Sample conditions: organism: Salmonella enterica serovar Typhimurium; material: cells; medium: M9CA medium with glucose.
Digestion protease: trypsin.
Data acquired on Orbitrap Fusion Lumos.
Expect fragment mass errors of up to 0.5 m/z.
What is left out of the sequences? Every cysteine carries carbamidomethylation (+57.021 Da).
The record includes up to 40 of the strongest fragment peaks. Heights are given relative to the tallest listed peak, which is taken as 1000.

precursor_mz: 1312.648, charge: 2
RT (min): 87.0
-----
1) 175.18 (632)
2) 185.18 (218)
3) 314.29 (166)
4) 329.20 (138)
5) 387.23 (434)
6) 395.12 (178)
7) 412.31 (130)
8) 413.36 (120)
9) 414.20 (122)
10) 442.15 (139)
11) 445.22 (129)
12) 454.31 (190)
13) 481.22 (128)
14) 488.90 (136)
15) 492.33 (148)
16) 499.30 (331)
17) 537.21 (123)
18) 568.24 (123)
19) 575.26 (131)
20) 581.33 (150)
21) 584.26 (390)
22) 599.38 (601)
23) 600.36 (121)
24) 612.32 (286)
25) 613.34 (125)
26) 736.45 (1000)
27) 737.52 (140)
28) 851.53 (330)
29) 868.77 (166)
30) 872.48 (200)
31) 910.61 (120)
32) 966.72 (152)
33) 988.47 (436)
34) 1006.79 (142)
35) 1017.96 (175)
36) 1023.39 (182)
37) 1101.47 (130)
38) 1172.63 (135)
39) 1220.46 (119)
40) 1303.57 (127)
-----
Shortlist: {"LAEQGIIFCSFGEAIHDHPDLVR": 0.99}
Modifications: only the fixed ones | Chemical formula: C117H178N32O35S | Calculated monoisotopic mass: 2623.2853 Da | Matched intensity: 71% | Bond coverage: 13 of 22 | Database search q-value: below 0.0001 | Stretches of unproven order: L1-A2, I7-F8, C9-E13, A14-I15, P19-D20, L21-V22
Labelled peaks: 175.18 is y1; 185.18 is b2; 314.29 is b3; 387.23 is y3; 414.20 is a4; 442.15 is b4; 481.22 is b5-H2O; 499.30 is b5; 581.33 is y5-H2O; 584.26 is a6; 599.38 is y5; 600.36 is y5 iso1; 612.32 is b6; 613.34 is b6 iso1; 736.45 is y6; 737.52 is y6 iso1; 851.53 is y7; 872.48 is b8; 988.47 is y8; 1101.47 is y9 or b10-H2O; 1172.63 is y10; 1303.57 is precursor-H2O(2+)